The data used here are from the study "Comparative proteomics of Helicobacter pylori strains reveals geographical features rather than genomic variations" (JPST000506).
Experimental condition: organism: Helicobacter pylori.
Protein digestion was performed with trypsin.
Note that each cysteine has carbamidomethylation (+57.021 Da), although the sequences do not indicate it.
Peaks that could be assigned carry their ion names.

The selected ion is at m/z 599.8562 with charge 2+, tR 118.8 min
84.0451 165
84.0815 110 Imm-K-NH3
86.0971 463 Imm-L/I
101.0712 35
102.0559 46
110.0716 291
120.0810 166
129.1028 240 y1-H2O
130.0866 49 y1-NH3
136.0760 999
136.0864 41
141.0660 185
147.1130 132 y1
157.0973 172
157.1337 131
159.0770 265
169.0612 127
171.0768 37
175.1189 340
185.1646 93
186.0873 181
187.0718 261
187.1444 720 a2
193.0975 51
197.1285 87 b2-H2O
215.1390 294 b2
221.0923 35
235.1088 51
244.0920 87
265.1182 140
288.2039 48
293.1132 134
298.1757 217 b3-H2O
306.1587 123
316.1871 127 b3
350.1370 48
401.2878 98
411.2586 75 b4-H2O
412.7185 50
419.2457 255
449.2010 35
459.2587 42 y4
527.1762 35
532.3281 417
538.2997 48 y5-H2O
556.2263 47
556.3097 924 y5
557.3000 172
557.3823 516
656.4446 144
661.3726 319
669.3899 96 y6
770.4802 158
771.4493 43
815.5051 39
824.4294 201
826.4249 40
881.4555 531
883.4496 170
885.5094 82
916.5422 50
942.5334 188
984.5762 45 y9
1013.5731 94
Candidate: TLTLTIPPNTK
ID confidence: 99%
Could also be: none
PTMs: none | Elemental formula: C54H95N13O17 | Mass error: +0.8 ppm | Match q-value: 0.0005 | Precursor neutral mass: 1197.698 Da | Order not fixed by the main ion series: T1-L2, L4-T5, P8-T10
Likely also present: GEAGDNVGVLLR [z=2] - 175.1189 (y1), 187.0718 (b2), 288.2039 (y2), 401.2878 (y3), 656.4446 (y6), 942.5334 (y9), 1013.5731 (y10)